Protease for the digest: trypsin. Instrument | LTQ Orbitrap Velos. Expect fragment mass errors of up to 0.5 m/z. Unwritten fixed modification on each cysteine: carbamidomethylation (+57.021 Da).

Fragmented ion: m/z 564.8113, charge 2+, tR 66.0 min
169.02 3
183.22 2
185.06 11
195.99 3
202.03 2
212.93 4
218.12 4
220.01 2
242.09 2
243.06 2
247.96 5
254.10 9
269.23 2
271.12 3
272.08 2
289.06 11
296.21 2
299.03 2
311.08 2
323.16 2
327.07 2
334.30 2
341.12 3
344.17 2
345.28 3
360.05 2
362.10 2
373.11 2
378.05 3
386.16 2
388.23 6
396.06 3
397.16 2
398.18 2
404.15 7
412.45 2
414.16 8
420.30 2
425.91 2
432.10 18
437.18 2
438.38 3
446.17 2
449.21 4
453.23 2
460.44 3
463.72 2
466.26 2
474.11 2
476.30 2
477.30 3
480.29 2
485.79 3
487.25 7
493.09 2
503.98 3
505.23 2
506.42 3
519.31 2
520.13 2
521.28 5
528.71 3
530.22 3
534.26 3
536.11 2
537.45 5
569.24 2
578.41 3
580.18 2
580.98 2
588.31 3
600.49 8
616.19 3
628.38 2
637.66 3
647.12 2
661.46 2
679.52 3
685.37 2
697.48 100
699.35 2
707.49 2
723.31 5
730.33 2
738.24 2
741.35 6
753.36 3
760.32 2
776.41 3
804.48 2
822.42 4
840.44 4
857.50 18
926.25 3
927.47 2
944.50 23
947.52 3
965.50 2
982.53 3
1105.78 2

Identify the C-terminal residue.
Lysine, i.e. K.

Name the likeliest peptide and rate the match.
SPSCPLVVAAK
Chance of being right: 0.99

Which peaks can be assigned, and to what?
y7 at 697.48; y9 at 944.50; b4 at 432.10; y8 at 857.50; b2 at 185.06; y3 at 289.06; b3-H2O at 254.10; b4-H2O at 414.16; a4 at 404.15; y5 at 487.25; y4 at 388.23; b7 at 741.35; b7-H2O at 723.31; y10 2+ at 521.28; y2 at 218.12; b8-H2O at 822.42; b10 at 982.53; y3-H2O at 271.12

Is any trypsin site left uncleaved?
None.